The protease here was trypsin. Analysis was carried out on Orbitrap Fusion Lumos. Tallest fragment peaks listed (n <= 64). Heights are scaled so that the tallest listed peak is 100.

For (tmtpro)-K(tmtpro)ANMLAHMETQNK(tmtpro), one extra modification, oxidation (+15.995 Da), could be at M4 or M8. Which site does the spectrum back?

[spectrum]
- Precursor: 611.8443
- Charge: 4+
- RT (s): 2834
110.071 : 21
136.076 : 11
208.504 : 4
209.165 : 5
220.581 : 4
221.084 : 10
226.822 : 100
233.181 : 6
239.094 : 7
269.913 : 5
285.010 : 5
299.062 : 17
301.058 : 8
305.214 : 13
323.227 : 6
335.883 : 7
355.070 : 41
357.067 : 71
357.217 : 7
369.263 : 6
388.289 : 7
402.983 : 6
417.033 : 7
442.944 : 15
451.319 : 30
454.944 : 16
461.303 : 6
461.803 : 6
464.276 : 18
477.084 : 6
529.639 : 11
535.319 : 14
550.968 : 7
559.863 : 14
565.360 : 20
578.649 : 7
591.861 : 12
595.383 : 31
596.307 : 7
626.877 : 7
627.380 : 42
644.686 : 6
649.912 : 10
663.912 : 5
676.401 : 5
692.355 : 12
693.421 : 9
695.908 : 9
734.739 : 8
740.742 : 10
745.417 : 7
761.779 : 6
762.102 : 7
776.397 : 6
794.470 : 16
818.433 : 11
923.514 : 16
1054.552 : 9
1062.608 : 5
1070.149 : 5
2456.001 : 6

b7+++ at 464.276, b4++ at 535.319 and b6++ at 627.380: consistent with M4, not with M8. The modification resides on M4; written in full, (tmtpro)-K(tmtpro)ANM(ox)LAHMETQNK(tmtpro).

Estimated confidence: 0.99
Fragment matches:
451.32: y1+ +K(tmtpro)
565.36: y2+ +N
693.42: y3+ +Q
794.47: y4+ +T
923.51: y5+ +E
1054.55: y6+ +M
596.31: y7++ +H
369.26: b1++ +(tmtpro)-K(tmtpro)
461.80: b3++ +AN
535.32: b4++ +M(ox)
591.86: b5++ +L
627.38: b6++ +A
695.91: b7++ +H
464.28: b7+++
550.97: b9+++ +ME
676.40: y3-NH3+
110.07: imm. H
305.21: intact tag